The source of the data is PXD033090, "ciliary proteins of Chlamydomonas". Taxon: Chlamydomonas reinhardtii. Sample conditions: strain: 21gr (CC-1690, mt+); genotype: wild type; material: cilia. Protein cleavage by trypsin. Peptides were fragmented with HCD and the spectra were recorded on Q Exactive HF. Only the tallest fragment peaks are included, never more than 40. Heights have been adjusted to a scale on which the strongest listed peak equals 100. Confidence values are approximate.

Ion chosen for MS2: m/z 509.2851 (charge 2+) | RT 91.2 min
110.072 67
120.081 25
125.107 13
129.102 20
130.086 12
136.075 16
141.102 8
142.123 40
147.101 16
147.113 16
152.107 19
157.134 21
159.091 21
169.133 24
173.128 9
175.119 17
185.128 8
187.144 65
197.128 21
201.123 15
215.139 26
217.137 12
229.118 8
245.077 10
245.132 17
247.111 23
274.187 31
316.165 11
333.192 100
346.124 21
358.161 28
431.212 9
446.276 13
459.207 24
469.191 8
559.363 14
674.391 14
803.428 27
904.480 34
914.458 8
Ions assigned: 147.113 (y1+ +K) | 333.192 (y2+ +W) | 446.276 (y3+ +I) | 559.363 (y4+ +L) | 674.391 (y5+ +D) | 803.428 (y6+ +E) | 904.480 (y7+ +T) | 215.139 (b2+ +LT) | 459.207 (b4+ +ED) | 129.102 (y1-H2O+) | 130.086 (y1-NH3+) | 316.165 (y2-NH3+) | 197.128 (b2-H2O+) | 187.144 (a2+) | 431.212 (a4+) | 201.123 (internal DL-CO) | 229.118 (internal DL) | 245.077 (internal ED) | 346.124 (internal TED) | 358.161 (internal EDL) | 159.091 (Imm-W)
Ranked matches:
1. LTEDLIWK	99%
Theoretical neutral mass: 1016.5542 Da
Intensity explained: 57%
Bonds covered: 7 of 7
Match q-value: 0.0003
Neutral mass: 1016.556 Da